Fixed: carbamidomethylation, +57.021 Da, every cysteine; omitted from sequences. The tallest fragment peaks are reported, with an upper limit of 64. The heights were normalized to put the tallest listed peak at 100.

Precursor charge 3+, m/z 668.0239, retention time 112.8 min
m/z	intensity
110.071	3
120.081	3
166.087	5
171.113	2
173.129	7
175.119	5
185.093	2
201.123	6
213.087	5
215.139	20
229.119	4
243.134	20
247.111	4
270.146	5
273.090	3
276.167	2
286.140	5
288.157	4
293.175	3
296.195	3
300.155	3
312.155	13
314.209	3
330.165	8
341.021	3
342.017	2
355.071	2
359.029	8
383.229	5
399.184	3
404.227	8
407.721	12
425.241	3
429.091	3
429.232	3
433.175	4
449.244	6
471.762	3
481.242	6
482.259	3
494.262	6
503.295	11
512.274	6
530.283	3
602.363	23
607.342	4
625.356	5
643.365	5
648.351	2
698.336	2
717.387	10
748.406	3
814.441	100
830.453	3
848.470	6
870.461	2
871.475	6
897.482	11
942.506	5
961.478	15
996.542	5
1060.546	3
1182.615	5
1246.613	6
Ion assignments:
175.119,y1
276.167,y2
404.227,y3
503.295,y4
602.363,y5
717.387,y6
814.441,y7
407.721,y7 2+
961.478,y8
481.242,y8 2+
1060.546,y9
1246.613,y11
243.134,b2
330.165,b3
530.283,b5
643.365,b6
871.475,b8
942.506,b9
293.175,y5-NH3 2+
897.482,y8-CH4SO
449.244,y8-CH4SO 2+
996.542,y9-CH4SO
1182.615,y11-CH4SO
312.155,b3-H2O
425.241,b4-H2O
512.274,b5-H2O
625.356,b6-H2O
215.139,a2
171.113,int AV
173.129,int SL-CO
185.093,int PD-CO
201.123,int SL
213.087,int PD
229.119,int ID
247.111,int VM(+15.99)
270.146,int SLS-H2O
286.140,int DAV
288.157,int SLS
296.195,int LSL-H2O
300.155,int IDA
314.209,int LSL
429.232,int SLID
433.175,int DAVM(+15.99)
Peptide candidates:
  IESLSLIDAVM(+15.99)PDVVQTR (confidence 0.99)
Modifications: oxidation on M11 | Formula: C86H148N22O30S | Mass error: +2.3 ppm | Intensity explained: 84% | Bonds covered: 15 of 17 | Termini: one end was not made by the enzyme | Residues whose order the peaks leave open: I1-E2, L4-S5

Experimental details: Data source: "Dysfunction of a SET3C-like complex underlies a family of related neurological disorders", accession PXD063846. Sample origin: Mus musculus. Immunoprecipitation of tagged baits from transfected human 293 cells; in-gel or FASP trypsin digestion; nanoLC on 50 cm EASY-Spray C18 column, 190 min gradient; Orbitrap Fusion Lumos DDA or Orbitrap Exploris 480 DIA; MaxQuant. The sample: strain: Flp-In T-REx 293; material: cells; genotype: TBLR1 knockout; treatment: bait: wild-type TBLR1-mCherry. Cleaved with trypsin. These are HCD spectra.